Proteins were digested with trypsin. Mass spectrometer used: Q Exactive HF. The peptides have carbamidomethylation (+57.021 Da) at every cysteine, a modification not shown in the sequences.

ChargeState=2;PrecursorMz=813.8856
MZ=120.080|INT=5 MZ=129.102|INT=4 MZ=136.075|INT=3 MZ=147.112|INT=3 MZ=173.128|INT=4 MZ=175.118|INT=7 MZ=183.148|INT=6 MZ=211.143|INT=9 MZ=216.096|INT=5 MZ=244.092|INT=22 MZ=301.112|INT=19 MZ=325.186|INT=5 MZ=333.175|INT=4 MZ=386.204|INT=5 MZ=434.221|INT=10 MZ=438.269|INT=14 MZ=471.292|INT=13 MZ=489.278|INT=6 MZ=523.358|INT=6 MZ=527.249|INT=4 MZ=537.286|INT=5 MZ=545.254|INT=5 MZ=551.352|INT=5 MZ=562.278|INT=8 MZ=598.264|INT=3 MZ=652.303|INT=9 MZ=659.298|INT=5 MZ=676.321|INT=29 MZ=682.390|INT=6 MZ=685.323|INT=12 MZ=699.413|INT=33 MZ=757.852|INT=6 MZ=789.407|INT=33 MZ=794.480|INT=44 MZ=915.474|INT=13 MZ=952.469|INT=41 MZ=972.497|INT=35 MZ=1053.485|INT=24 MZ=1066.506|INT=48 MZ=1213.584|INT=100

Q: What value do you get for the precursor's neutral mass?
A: Take the m/z, subtract 1.00728, multiply what remains by 2, and you get 1625.757 Da.

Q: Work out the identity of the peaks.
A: 120.080 (imm. F); 129.102 (y1-H2O); 136.075 (imm. Y); 147.112 (y1); 216.096 (a2); 244.092 (b2); 301.112 (b3); 333.175 (y3); 386.204 (y7-H2O(2+)); 434.221 (y4); 545.254 (y5-NH3); 562.278 (y5); 659.298 (y6-NH3); 676.321 (y6); 789.407 (y7); 952.469 (y8); 1066.506 (y9); 1213.584 (y10)

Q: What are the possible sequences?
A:
1. NEGIFNYLNQTGEK 0.99

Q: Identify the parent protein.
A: Uncharacterized protein (PPAR00522_LOCUS19898, A0A7S0YQZ0, Polytomella parva), residues 32 to 45.

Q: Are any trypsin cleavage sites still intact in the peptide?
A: Zero.